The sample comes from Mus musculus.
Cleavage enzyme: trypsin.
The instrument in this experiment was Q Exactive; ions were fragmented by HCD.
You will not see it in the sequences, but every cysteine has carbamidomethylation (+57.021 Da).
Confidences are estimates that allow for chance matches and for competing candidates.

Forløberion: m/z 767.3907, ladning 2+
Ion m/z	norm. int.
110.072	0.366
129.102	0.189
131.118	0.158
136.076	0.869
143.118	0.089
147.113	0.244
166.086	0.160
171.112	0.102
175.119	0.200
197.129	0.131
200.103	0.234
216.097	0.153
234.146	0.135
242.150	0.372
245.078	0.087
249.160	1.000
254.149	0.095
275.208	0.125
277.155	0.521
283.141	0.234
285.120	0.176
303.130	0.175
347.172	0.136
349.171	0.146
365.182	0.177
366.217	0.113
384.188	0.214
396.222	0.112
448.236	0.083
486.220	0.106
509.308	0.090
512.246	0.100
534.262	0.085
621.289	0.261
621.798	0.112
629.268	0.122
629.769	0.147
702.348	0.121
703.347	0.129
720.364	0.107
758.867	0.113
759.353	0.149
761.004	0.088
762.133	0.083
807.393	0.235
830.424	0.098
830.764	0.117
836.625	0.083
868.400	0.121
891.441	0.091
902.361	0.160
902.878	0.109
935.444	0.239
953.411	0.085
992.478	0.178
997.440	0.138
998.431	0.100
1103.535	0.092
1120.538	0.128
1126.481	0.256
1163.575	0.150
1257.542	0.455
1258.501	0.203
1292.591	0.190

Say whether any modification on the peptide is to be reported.
No, none.

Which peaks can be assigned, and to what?
175.12	y1
242.15	b2
486.22	b4
534.26	y5
621.29	y6
702.35	y7-H2O
720.36	y7
758.87	precursor-NH3++
807.39	y8
935.44	y9
1163.58	y11
1292.59	y12

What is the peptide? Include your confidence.
LQEDLQSVSSGSQR
Confidence: 0.90
Looks chimeric with: YLMEEDEDAYKK, 2+, precursor 767.34. Ions: y1 147.11, y2 275.21, b2 277.16, y4 509.31, y7 868.40, y8 997.44, y9 1126.48